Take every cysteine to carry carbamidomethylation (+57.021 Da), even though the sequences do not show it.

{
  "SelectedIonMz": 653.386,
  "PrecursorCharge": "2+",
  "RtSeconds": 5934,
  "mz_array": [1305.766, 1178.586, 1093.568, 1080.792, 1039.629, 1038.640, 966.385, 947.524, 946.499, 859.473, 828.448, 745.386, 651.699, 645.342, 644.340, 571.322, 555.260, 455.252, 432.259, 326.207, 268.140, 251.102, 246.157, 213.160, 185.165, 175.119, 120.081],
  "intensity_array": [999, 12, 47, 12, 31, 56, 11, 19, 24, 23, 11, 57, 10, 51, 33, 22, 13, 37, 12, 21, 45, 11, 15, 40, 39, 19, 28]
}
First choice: (pyro)-QRPVAVEALLAR [probable]
Modifications: cyclisation to pyroglutamate on the N-terminus; Formula: C58H100N18O16; Calculated mass: 1304.7565 Da; Bonds covered: 4 of 11; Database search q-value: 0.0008; Measured neutral mass: 1304.757 Da
Peak assignments:
- y1, 175.119
- y2, 246.157
- y10, 1038.640
- b2, 268.140
- b9, 947.524
- p, 1305.766

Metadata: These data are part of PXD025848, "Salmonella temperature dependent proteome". The sample was taken from Salmonella enterica subsp. enterica serovar Typhimurium str. 14028S. Late-log cells lysed in 9.3 M urea; DTT reduction, iodoacetamide alkylation, LysC/trypsin digestion; nano-LC on PepMap C18 (50 cm, 180 min gradient) with Q Exactive Plus, data-dependent MS/MS, label-free quantification. Sample conditions: strain: 14028s (NCTC 12023); genotype: wild type; material: whole cell lysate; treatment: growth temperature 20 °C; medium: LB medium. Proteolysis: trypsin.